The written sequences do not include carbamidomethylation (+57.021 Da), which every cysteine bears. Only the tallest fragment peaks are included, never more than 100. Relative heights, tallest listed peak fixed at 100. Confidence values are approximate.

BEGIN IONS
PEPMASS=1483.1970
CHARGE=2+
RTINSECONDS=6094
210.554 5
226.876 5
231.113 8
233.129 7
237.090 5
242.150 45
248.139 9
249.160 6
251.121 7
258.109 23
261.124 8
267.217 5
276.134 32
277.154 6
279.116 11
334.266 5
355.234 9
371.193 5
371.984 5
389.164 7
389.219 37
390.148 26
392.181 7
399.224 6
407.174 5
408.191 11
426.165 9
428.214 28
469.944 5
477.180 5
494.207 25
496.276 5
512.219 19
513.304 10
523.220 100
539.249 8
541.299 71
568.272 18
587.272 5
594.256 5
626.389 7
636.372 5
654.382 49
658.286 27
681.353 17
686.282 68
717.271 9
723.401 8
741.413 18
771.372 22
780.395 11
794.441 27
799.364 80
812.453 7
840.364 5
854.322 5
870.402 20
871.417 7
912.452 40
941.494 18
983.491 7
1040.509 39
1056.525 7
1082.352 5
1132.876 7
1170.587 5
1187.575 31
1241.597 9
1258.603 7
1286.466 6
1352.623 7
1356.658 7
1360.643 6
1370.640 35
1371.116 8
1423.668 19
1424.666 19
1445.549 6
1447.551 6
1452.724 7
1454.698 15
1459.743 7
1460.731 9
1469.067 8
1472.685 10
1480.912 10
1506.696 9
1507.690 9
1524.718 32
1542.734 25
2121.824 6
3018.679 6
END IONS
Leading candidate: DAALGLLSAEDANETAPYFDYIIQFMS, secure
Mods: none
Molecular formula: C134H197N29O45S
Mass error: +1.9 ppm
Share of listed intensity explained: 59%
Cleavages seen: 14 of 26
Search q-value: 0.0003
Protein: Allophycocyanin subunit alpha-B (apcD, P72870)
Protein positions: 135-161
Organism: Synechocystis sp.
Neutral mass: 2964.379 Da
Residues whose order the peaks leave open: D1-A3, A12-N13, T15-A16, P17-I23, Q24-F25, M26-S27
Fragment ions: 523.22 int PYFD, 799.36 int PYFDYI, 541.30 b6, 686.28 int PYFDY, 654.38 b7, 242.15 int ALG, 389.22 int IQF, 1370.64 b14, 1524.72 b16-H2O, 428.21 b5, 794.44 b9-H2O, 494.21 y4-H2O, 1542.73 b16, 258.11 b3, 1424.67 y11 isotope, 512.22 y4, 1423.67 y11, 741.41 b8, 941.49 b10, 408.19 int PYF, 513.30 a6, 1241.60 b13, 426.17 int YFD, 355.23 int IIQ, 723.40 b8-H2O, 539.25 int FDYI, 392.18 int DYI, 812.45 b9, 1056.53 b11, 626.39 a7, 1352.62 b14-H2O, 237.09 y2, 407.17 int QFM, 371.19 b4, 636.37 b7-H2O

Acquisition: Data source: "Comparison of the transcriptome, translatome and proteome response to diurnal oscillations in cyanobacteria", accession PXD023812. The biological material was derived from Synechocystis sp. PCC 6803 substr. GT-I. Recorded for this sample: strain: PCC 6803 substrain GT-I; material: cells; medium: BG-11; setting: turbidostat photobioreactor, artificial day-night light regime, 7% CO2. The peptides come from proteins digested with trypsin. MS/MS on Q Exactive HF, fragmentation by HCD.